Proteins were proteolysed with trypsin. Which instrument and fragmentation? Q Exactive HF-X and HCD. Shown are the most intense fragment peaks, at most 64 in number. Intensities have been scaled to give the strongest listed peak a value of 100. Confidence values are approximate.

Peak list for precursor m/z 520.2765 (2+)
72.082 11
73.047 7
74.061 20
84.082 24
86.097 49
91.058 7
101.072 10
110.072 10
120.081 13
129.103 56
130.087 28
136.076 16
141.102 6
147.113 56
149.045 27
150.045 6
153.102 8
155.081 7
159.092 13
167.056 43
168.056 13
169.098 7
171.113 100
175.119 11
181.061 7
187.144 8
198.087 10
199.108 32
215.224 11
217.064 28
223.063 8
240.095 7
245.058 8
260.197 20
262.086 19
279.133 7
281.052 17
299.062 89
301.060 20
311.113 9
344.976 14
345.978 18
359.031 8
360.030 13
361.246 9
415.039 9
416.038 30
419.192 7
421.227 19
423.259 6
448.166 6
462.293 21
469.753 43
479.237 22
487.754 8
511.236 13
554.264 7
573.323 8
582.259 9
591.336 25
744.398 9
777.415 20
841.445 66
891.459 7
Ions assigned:
mz,ion
147.113,y1
260.197,y2
423.259,y3
744.398,y6
841.445,y7
421.227,y7++
469.753,y8++
199.108,b2
129.103,y1-H2O
130.087,y1-NH3
74.061,a1
171.113,a2
419.192,internal PASY
582.259,internal PASYY
84.082,K-NH3 immonium
86.097,L/I immonium
136.076,Y immonium
Interpretation: TPPASYYLK (prob. 99%)
Modifications: none
Molecular formula: C50H74N10O14
Theoretical neutral mass: 1038.5386 Da
Precursor error: -0.1 ppm
Matched intensity: 45%
Backbone bonds with an ion: 6 of 8
Order taken from the database: A4-Y6
Probably mixed in: M[+15.9949]NWETTLK, charge 2, m/z 519.75; its peaks: b2 262.086, y3 361.246, b3 448.166, y4 462.293, y5 591.336, y6 777.415, y7 891.459